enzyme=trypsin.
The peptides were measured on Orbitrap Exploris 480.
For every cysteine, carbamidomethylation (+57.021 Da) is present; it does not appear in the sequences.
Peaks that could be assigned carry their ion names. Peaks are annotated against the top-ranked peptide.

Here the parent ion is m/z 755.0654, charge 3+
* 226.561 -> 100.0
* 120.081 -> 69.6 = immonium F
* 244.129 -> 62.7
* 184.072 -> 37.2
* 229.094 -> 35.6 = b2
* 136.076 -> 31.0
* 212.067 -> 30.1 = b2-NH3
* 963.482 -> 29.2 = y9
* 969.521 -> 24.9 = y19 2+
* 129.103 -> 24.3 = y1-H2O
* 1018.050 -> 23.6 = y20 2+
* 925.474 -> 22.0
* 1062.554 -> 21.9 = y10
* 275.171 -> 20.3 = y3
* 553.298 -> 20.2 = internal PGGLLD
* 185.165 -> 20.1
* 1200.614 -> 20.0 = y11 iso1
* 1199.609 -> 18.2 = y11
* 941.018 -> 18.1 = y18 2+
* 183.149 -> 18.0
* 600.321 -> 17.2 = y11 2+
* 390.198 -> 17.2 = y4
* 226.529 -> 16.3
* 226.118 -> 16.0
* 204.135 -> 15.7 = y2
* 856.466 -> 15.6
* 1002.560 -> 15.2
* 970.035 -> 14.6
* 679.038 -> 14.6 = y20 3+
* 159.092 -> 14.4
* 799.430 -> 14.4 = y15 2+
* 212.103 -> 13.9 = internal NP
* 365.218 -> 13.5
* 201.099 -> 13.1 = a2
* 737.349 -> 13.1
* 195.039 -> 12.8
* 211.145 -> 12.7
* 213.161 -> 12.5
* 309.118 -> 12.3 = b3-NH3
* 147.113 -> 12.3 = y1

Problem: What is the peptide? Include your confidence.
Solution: NNPGGLLDVAIHVANQFLDAGK, 0.99